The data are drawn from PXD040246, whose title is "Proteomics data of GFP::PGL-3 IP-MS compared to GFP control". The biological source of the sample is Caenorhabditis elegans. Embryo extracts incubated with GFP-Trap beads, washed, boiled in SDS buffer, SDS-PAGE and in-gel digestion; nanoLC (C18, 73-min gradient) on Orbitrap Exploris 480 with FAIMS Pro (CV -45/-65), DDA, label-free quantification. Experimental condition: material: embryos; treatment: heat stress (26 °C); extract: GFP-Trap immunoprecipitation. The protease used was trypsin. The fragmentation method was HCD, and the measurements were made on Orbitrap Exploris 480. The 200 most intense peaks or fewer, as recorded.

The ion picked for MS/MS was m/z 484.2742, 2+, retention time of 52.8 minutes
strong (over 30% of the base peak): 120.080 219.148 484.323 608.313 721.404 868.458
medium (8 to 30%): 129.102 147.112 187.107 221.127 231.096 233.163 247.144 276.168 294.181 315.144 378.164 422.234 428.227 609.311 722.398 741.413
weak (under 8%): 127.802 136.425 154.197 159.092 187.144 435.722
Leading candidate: VFIWQFK
Conf.: confident, 99%
Formula: C51H70N10O9 | Monoisotopic mass: 966.5327 Da | Error: +1.2 ppm | Share of listed intensity explained: 69% | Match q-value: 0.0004 | Protein match: Probable cleavage and polyadenylation specificity factor subunit 1 (cpsf-1, Q9N4C2) | Order not fixed by the main ion series: none
Assignments:
- F immonium, 120.080
- y1-H2O, 129.102
- y1, 147.112
- W immonium, 159.092
- a2, 219.148
- b2, 247.144
- y2-H2O, 276.168
- y2, 294.181
- int. WQ, 315.144
- y3, 422.234
- int. IWQ, 428.227
- y4, 608.313
- y4 13C, 609.311
- y5, 721.404
- y6, 868.458